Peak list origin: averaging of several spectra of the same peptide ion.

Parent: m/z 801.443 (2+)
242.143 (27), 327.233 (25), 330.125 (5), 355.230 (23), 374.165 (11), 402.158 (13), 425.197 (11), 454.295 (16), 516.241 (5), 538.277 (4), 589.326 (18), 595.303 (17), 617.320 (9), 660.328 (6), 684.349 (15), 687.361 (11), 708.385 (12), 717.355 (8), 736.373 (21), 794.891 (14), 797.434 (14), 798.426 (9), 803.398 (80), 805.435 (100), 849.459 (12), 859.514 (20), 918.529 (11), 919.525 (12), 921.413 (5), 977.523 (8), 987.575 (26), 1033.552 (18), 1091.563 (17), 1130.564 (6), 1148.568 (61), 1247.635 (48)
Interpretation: VAAIVDDLPLGLYDK (firm)
Elemental formula: C74H120N16O23; Backbone bonds with an ion: 10 of 14
Explained peaks: 242.143 = b3, 327.233 = a4, 330.125 = internal-VDD, 355.230 = b4, 425.197 = y3, 454.295 = b5, 538.277 = y4, 595.303 = y5, 684.349 = b7, 708.385 = y6, 797.434 = b8, 798.426 = b8 isotope, 805.435 = y7, 918.529 = y8, 919.525 = y8 isotope, 1033.552 = y9, 1130.564 = y10-18, 1148.568 = y10, 1247.635 = y11

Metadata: The biological material was derived from Zea mays. Ion dissociation was performed by CID.